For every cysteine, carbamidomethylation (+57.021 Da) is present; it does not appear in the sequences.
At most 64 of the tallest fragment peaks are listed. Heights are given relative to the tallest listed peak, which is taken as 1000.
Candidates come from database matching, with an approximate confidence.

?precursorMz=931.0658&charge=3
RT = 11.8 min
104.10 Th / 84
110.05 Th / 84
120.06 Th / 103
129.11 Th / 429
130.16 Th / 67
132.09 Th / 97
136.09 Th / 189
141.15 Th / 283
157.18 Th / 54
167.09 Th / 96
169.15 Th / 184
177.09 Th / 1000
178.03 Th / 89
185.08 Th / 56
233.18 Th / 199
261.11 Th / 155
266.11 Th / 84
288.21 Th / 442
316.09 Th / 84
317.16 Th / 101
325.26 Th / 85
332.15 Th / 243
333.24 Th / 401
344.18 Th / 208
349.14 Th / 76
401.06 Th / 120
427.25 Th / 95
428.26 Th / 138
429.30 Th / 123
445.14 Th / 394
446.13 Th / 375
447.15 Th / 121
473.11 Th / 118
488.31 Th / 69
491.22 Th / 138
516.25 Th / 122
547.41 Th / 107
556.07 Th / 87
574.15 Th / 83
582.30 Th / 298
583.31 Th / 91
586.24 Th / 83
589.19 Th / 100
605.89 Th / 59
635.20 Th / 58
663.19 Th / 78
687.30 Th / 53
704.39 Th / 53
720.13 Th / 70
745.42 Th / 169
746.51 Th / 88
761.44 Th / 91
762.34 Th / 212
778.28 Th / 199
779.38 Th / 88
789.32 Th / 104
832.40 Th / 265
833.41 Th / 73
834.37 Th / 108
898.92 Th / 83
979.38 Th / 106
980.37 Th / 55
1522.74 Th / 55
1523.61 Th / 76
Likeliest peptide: DSSSQTM(ox)PVEDKSDPPEGSEEAAEPR
Confidence in the match: highly likely
Calculated mass: 2790.1774 Da | Measured neutral mass: 2790.176 Da
Peak identities:
104.10 Th / 84 ?
110.05 Th / 84 ?
120.06 Th / 103 ?
129.11 Th / 429 ?
130.16 Th / 67 ?
132.09 Th / 97 ?
136.09 Th / 189 ?
141.15 Th / 283 ?
157.18 Th / 54 y1-H2O+
167.09 Th / 96 ?
169.15 Th / 184 ?
177.09 Th / 1000 ?
178.03 Th / 89 ?
185.08 Th / 56 b2-H2O+
233.18 Th / 199 ?
261.11 Th / 155 ?
266.11 Th / 84 ?
288.21 Th / 442 ?
316.09 Th / 84 ?
317.16 Th / 101 ?
325.26 Th / 85 ?
332.15 Th / 243 ?
333.24 Th / 401 ?
344.18 Th / 208 ?
349.14 Th / 76 a4+
401.06 Th / 120 y3+ or y7++
427.25 Th / 95 ?
428.26 Th / 138 ?
429.30 Th / 123 ?
445.14 Th / 394 y8++
446.13 Th / 375 ?
447.15 Th / 121 ?
473.11 Th / 118 ?
488.31 Th / 69 b5-NH3+
491.22 Th / 138 ?
516.25 Th / 122 ?
547.41 Th / 107 ?
556.07 Th / 87 ?
574.15 Th / 83 ?
582.30 Th / 298 ?
583.31 Th / 91 ?
586.24 Th / 83 y11++
589.19 Th / 100 b6-NH3+
605.89 Th / 59 ?
635.20 Th / 58 y12++
663.19 Th / 78 ?
687.30 Th / 53 ?
704.39 Th / 53 ?
720.13 Th / 70 ?
745.42 Th / 169 ?
746.51 Th / 88 ?
761.44 Th / 91 ?
762.34 Th / 212 b14++
778.28 Th / 199 ?
779.38 Th / 88 ?
789.32 Th / 104 ?
832.40 Th / 265 b8-H2O+
833.41 Th / 73 b8-H2O+ isotope
834.37 Th / 108 ?
898.92 Th / 83 ?
979.38 Th / 106 ?
980.37 Th / 55 ?
1522.74 Th / 55 ?
1523.61 Th / 76 b14+

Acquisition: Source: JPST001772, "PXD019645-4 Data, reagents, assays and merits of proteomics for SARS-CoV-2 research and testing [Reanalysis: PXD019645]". Peptides were produced with trypsin as the protease. Mass spectrometer: Orbitrap Fusion Lumos. Fragments were measured at unit resolution, so match them within 0.5 m/z.